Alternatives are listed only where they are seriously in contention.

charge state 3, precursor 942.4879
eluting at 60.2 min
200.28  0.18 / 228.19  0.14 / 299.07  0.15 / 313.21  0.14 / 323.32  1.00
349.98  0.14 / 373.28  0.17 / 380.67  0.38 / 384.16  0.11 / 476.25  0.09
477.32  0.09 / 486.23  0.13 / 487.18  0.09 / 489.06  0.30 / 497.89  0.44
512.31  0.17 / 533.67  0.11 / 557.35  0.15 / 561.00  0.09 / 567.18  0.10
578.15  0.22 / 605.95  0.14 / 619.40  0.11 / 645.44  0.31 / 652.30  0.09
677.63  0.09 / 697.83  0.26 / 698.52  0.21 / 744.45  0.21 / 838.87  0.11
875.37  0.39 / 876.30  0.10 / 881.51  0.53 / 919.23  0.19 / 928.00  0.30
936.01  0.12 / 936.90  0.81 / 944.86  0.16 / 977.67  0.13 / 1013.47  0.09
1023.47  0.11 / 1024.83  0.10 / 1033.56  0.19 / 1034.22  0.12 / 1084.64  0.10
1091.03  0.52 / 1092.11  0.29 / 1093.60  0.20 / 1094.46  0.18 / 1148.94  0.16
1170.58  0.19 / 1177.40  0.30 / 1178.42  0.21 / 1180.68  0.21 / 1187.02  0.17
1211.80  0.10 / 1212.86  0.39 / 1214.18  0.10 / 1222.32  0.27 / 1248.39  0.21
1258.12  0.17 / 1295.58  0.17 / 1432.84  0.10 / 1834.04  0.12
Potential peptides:
#1 ALQAAGFTVTSIRDVTSIPHN(deam)GC(cam)RPR, probability 90%
Modifications: deamidation on N21 and carbamidomethylation on C23
Monoisotopic mass: 2824.4402 Da
Protein match: Small ribosomal subunit protein uS11 (rpsK, A9W4R7)
Protein positions: 99-124
Peaks accounted for: 313.21 -> b3 | 323.32 -> y5²⁺ | 380.67 -> y6²⁺ or b8²⁺ | 384.16 -> b4 | 497.89 -> y8²⁺ | 512.31 -> b6 | 645.44 -> y5 | 697.83 -> y12²⁺ | 875.37 -> y24-H2O³⁺ | 881.51 -> y24³⁺ | 936.90 -> precursor-H2O³⁺ | 1033.56 -> y18²⁺ or b20²⁺ | 1091.03 -> b21²⁺ | 1212.86 -> y22-H2O²⁺ | 1295.58 -> y11

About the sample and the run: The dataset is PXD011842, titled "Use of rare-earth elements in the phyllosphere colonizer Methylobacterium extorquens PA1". organism=Methylorubrum extorquens PA1. Experimental condition: strain: PA1; material: bacterial cells. Proteins were cut into peptides with trypsin. Data were collected with HCD fragmentation on Orbitrap Fusion. Fragments were measured at unit resolution, so match them within 0.5 m/z.